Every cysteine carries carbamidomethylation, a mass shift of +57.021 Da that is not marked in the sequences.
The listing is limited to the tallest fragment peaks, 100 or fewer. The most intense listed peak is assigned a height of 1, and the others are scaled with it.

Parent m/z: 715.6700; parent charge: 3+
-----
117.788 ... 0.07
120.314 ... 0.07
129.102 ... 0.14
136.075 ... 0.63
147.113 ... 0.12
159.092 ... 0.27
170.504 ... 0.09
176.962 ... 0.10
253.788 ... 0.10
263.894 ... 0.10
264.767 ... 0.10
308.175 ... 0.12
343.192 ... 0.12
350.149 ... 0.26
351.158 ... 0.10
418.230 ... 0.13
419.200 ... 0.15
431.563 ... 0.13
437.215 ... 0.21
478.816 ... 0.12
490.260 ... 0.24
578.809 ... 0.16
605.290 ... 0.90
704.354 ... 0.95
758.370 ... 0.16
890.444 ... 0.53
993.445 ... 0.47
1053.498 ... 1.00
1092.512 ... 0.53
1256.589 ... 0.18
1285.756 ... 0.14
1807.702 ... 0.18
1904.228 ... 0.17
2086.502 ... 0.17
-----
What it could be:
- [Acetyl]-HKEPGSGSGGGVYWVDSQQK, probable, 85%
- HK[Acetyl]EPGSGSGGGVYWVDSQQK, unlikely, 5%
These differ only in where the modification sits.
Chemical formula: C93H137N27O32; Explained intensity: 73%; Bond coverage: 9 of 19; Protein: Exosome complex component RRP40 (EXOSC3, Q9NQT5); Position in protein: 88-107
What each peak is, assuming the first: 129.102 -> y1-H2O, 136.075 -> imm Y, 147.113 -> y1, 159.092 -> imm W, 308.175 -> b2, 350.149 -> YW internal, 419.200 -> b3-H2O, 437.215 -> b3, 490.260 -> y4, 605.290 -> y5, 704.354 -> y6, 890.444 -> y7, 993.445 -> b11, 1053.498 -> y8, 1092.512 -> b12

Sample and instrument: Sample from Homo sapiens. The peptides come from proteins digested with trypsin. Ion dissociation was performed by HCD.